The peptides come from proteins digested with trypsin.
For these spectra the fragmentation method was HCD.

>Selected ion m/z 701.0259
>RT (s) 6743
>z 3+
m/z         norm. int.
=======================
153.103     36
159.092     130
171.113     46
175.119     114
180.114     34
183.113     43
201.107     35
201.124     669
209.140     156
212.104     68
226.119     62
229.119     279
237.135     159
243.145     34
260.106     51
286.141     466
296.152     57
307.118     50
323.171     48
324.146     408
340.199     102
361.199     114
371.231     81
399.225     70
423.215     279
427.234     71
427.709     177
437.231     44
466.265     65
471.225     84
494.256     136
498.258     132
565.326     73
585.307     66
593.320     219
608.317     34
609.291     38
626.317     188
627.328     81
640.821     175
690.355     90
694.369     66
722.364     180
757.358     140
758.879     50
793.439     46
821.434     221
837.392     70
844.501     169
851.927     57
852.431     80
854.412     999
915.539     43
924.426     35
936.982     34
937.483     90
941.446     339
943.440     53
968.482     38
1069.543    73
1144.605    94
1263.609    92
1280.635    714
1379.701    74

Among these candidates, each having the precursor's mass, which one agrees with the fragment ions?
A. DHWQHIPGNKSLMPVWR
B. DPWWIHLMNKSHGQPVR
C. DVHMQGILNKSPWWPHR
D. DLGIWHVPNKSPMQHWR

Answer: D
Number of matched b and y ions: 2 for A, 1 for B, 1 for C and 23 for D.

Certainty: secure
Peak labels: y(1) 175.119; y(2) 361.199; y(3) 498.258; y(4) 626.317; y(5) 757.358; y(6) 854.412; y(6) 2+ 427.709; y(7) 941.446; y(7) 2+ 471.225; y(8) 1069.543; y(10) 1280.635; y(10) 2+ 640.821; y(11) 1379.701; y(11) 2+ 690.355; y(12) 2+ 758.879; y(13) 2+ 851.927; y(15) 2+ 936.982; b(2) 229.119; b(3) 286.141; b(4) 399.225; b(5) 585.307; b(6) 722.364; b(7) 821.434; y(4)-NH3 609.291; y(6)-NH3 837.392; y(10)-NH3 1263.609; a(2) 201.124; a(4) 371.231; a(6) 694.369; a(7) 793.439; int. LG 171.113; int. HV-CO 209.140; int. PN 212.104; int. HV 237.135; int. NK 243.145; int. MQ 260.106; int. WH-CO 296.152; int. WH 324.146; int. PNK 340.199; int. WHV 423.215; int. PNKS 427.234; int. IWH 437.231; int. GIWH 494.256; Imm-W 159.092; y(13) 2+ isotope 852.431